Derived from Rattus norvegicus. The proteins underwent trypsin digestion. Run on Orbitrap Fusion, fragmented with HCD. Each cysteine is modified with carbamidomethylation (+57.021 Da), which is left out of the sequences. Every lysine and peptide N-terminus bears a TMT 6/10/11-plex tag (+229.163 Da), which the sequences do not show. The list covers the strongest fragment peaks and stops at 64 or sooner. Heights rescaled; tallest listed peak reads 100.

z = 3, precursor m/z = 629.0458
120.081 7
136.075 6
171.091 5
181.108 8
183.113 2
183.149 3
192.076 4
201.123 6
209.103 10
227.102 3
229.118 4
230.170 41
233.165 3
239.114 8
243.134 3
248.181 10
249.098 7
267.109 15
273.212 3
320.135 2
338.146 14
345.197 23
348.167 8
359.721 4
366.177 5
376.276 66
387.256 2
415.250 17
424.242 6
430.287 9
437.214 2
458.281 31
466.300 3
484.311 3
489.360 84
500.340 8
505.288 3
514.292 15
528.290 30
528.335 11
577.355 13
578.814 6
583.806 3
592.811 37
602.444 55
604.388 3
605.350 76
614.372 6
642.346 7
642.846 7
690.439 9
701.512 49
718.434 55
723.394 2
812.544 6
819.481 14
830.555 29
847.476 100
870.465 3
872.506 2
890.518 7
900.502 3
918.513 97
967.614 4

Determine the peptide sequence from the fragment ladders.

The precursor at m/z 629.0458 with charge 3+ has a neutral mass of 1884.116 Da.

y ions: C-terminus first, starting mass water plus a proton (19.018):
y1 376.276: +357.258 = K(+229.16)
y2 489.360: +113.084 = L/I
y3 602.444: +113.084 = L/I
y4 701.512: +99.068 = V
y5 830.555: +129.043 = E
y6 967.614: +137.059 = H
Between the last y ion and the whole peptide (MH+): 917.51 = a gap of unknown composition

b ladder as read from the N-terminus, with a proton (1.007) as the base:
b1 345.197: +344.190 = D with the terminal +229.16
b2 458.281: +113.084 = L/I
b3 605.350: +147.069 = F
b4 718.434: +113.084 = L/I
b5 847.476: +129.042 = E
b6 918.513: +71.037 = A

Matched to DLFLEAHEVILK, 1884.113 Da calc. The steps do not tell L from I, so the letters chosen there are not shown by the ladders.

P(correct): 99%
Fragment assignments: immonium F at 120.081, int. AH-CO at 181.108, int. EV-CO at 201.123, int. AH at 209.103, int. EV at 229.118, whole tag at 230.170, int. HE-CO at 239.114, int. LE at 243.134, int. HE-H2O at 249.098, int. HE at 267.109, int. EAH-H2O at 320.135, int. EAH at 338.146, b1 at 345.197, int. HEV-H2O at 348.167, int. HEV at 366.177, y1 at 376.276, a2 at 430.287, int. AHEV at 437.214, b2 at 458.281, y6^2 at 484.311, y2 at 489.360, b7^2 at 528.290, a3 at 577.355, b8-H2O^2 at 583.806, b8^2 at 592.811, y3 at 602.444, b3 at 605.350, b9^2 at 642.346, b9^2 iso1 at 642.846, a4 at 690.439, y4 at 701.512, b4 at 718.434, y5-H2O at 812.544, a5 at 819.481, y5 at 830.555, b5 at 847.476, a6 at 890.518, b6-H2O at 900.502, b6 at 918.513, y6 at 967.614